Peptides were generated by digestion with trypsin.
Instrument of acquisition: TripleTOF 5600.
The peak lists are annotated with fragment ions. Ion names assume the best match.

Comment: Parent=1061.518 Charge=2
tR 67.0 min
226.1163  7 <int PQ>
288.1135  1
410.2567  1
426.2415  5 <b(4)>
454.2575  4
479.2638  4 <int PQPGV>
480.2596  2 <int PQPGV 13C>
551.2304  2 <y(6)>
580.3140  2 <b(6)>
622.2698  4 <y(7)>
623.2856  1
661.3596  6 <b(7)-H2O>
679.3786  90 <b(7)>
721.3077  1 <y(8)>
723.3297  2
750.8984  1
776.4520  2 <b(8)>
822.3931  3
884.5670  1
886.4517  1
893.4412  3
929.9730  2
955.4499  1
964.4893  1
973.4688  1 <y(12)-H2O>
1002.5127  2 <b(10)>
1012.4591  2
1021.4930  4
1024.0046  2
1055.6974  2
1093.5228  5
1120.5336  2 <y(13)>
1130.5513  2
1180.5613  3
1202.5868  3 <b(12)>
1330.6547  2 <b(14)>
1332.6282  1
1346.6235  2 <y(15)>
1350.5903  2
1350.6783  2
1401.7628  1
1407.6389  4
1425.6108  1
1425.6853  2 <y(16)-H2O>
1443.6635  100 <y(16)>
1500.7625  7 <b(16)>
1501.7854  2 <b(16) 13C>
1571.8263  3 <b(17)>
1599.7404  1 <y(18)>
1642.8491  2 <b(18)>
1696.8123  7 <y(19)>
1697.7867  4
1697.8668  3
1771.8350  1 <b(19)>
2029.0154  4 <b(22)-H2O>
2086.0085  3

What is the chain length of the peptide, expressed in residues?
Its length is 23 residues.

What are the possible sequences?
VTPQPGVPPEEAGAAVAAESSTG (0.99)

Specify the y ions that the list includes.
y6, y7, y8, y13, y15, y16, y18 and y19.